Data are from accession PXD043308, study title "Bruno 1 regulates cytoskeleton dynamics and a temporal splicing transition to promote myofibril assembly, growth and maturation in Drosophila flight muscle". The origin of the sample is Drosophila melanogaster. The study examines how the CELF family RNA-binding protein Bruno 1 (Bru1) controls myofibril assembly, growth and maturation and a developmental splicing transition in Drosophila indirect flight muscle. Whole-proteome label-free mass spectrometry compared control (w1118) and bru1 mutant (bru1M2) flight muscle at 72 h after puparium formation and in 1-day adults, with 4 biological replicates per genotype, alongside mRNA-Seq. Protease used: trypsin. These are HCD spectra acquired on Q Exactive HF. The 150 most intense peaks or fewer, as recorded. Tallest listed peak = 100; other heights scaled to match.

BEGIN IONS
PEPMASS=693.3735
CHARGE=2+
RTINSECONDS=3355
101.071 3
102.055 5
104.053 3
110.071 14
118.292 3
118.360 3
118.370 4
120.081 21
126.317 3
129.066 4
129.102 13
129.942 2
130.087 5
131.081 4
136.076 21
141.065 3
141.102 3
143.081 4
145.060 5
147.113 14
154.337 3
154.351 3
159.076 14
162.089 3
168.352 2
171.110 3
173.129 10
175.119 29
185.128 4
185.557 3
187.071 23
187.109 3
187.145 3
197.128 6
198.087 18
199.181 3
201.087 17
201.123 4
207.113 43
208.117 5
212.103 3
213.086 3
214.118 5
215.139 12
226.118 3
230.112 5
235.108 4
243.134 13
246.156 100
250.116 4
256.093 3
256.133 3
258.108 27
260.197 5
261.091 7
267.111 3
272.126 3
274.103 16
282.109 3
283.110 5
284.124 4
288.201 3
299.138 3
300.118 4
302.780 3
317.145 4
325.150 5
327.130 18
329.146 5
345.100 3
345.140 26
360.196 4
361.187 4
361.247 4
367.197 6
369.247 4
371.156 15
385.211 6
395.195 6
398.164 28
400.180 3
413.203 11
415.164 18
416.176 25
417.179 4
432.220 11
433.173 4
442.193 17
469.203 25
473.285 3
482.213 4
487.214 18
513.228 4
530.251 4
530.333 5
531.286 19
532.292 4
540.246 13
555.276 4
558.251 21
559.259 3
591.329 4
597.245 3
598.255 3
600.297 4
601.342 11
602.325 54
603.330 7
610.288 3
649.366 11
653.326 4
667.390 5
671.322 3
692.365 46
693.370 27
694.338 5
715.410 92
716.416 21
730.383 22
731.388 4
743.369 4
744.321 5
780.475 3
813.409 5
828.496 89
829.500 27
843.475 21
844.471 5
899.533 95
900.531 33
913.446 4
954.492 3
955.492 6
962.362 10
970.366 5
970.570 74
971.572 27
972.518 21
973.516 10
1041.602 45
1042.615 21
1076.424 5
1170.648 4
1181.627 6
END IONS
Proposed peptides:
1. ASGEAAAIIAVADAR [confident, 99%]
Modified residues: none | Elemental formula: C58H100N18O21 | Monoisotopic mass: 1384.7310 Da | Intensity explained: 63% | Bonds covered: 13 of 14 | Protein: SD03319p (Stoml2, Q8T3K9) | Position in protein: 248-262 | Organism: Drosophila melanogaster | Neutral mass: 1384.732 Da
Labelled peaks: 102.055 imm E; 131.081 a2; 141.065 b2-H2O; 143.081 internal AA; 145.060 internal SG; 159.076 b2; 175.119 y1; 185.128 internal AI; 187.071 internal GE; 198.087 b3-H2O; 201.087 internal EA; 214.118 internal AAA; 246.156 y2; 256.093 internal SGE-H2O; 258.108 internal GEA; 272.126 internal EAA; 274.103 internal SGE; 317.145 a4; 327.130 b4-H2O; 329.146 internal GEAA; 345.140 b4; 361.187 y3; 369.247 internal AAII; 398.164 b5-H2O; 416.176 b5; 417.179 b5 M+1; 432.220 y4; 469.203 b6-H2O; 487.214 b6; 531.286 y5; 532.292 y5 M+1; 540.246 b7-H2O; 558.251 b7; 559.259 b7 M+1; 602.325 y6; 603.330 y6 M+1; 653.326 b8-H2O; 693.370 prec^2; 715.410 y7; 716.416 y7 M+1; 828.496 y8; 829.500 y8 M+1; 899.533 y9; 900.531 y9 M+1; 970.570 y10; 971.572 y10 M+1; 1041.602 y11; 1042.615 y11 M+1; 1170.648 y12